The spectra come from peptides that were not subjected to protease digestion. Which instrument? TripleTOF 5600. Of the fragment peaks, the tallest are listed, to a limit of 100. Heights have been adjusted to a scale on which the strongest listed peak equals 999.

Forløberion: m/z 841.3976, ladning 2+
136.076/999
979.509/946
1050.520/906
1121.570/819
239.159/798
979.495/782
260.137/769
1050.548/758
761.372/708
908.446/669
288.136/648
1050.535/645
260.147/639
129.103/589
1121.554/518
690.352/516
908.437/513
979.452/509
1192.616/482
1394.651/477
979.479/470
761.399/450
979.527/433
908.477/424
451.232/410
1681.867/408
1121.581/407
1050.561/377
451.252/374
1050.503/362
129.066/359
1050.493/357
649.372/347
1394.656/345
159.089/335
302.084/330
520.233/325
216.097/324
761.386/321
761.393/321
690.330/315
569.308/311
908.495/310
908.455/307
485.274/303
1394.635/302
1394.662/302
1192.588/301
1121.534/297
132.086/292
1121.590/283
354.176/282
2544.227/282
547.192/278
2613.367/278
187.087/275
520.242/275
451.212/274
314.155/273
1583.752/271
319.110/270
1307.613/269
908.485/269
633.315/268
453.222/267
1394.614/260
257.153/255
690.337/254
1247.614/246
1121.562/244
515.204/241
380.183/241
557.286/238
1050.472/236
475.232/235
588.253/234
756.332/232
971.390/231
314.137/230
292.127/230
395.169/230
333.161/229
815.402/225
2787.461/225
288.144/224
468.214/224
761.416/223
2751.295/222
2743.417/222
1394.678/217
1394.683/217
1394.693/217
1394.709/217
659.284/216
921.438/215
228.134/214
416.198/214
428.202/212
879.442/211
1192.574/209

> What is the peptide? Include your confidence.
TWSDAAAAFAGLSREE
Assignment confidence: confident, 99%
Alternatives: nothing close

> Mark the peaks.
y4 520.233
y5 633.315
y6 690.337
y7 761.372
y8 908.446
y9 979.479
y10 1050.520
y11 1121.562
y12 1192.588
y13 1307.613
y14 1394.656
b2 288.136
b8-H2O 756.332
a2 260.137
Imm-W 159.089

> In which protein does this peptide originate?
L-amino-acid oxidase (IL4I1, Q96RQ9), residues 399 to 414.